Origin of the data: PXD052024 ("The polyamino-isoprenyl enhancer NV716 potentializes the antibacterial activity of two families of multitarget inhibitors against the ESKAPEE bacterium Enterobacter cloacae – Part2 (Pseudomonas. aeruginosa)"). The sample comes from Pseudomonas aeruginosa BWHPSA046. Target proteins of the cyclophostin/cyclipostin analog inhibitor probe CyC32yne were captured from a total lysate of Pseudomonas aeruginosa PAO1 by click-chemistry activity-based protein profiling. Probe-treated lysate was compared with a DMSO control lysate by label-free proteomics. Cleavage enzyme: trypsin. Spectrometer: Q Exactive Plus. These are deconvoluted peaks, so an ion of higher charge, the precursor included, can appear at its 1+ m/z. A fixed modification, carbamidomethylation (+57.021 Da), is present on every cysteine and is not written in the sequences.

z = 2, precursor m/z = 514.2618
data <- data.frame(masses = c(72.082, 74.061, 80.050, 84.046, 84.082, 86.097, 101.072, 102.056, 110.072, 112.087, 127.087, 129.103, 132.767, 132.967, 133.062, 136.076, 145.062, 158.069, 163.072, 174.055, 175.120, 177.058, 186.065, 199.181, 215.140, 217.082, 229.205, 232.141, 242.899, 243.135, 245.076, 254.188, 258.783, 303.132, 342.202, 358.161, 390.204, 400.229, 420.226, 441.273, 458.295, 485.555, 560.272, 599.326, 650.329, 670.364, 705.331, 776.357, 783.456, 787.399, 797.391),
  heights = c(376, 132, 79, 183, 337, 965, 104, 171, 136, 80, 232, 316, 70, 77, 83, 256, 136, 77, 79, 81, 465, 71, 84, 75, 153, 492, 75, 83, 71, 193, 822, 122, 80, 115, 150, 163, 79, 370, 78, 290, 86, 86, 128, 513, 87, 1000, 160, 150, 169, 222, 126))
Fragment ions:
mz,ion
175.120,y1
400.229,y3
599.326,y5
670.364,y6
783.456,y7
245.076,b2
358.161,b3
217.082,a2
215.140,internal-EL-CO
243.135,internal-EL
84.046,immonium E-H2O
86.097,immonium L/I
101.072,immonium Q
102.056,immonium E
112.087,immonium R-NH3
Peptide: DELAAQPQR
Confidence: 0.99
Modified residues: none; Elemental formula: C42H70N14O16; Matched intensity: 54%; Bonds covered: 5 of 8; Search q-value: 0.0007; Source protein: Phosphatase NudJ (nudJ, A0A080VDE6); Location: 112-120; Organism: Pseudomonas aeruginosa; Order not shown by the fragments: D1-E2, A5-Q6, P7-Q8